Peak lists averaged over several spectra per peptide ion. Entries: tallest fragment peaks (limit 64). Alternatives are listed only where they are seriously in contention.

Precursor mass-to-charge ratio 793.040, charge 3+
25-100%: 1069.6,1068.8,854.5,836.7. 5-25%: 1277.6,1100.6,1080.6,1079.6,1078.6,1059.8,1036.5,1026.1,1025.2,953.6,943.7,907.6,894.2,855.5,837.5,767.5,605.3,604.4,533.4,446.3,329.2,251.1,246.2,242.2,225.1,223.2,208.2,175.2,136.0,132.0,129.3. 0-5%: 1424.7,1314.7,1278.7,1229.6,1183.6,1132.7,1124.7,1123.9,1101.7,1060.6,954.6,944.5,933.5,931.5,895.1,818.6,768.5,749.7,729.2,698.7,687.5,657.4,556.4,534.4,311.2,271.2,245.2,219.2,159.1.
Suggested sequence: LQSYVDGRNDEFVSYASAEAR (firm)
Elemental formula: C102H153N29O37; Calculated mass: 2376.0982 Da; Explained intensity: 69%; Cleavages seen: 16 of 20
Matched peaks: 136.0 -> Y immonium, 175.2 -> y1, 225.1 -> b2-NH3, 242.2 -> b2, 246.2 -> y2, 311.2 -> b3-H2O, 329.2 -> b3, 446.3 -> y4, 533.4 -> y5, 534.4 -> y5 M+1, 604.4 -> y6, 605.3 -> y6 M+1, 767.5 -> y7, 768.5 -> y7 M+1, 836.7 -> y15 2+, 854.5 -> y8, 855.5 -> y8 M+1, 894.2 -> y16 2+, 943.7 -> y17 2+, 953.6 -> y9, 954.6 -> y9 M+1, 1025.2 -> y18 2+, 1068.8 -> y19 2+, 1100.6 -> y10, 1101.7 -> y10 M+1, 1132.7 -> y20 2+, 1229.6 -> y11, 1277.6 -> b11, 1278.7 -> b11 M+1, 1424.7 -> b12

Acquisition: Sample origin: Zea mays. Fragmentation method: HCD. Fragment tolerance: 0.5 m/z.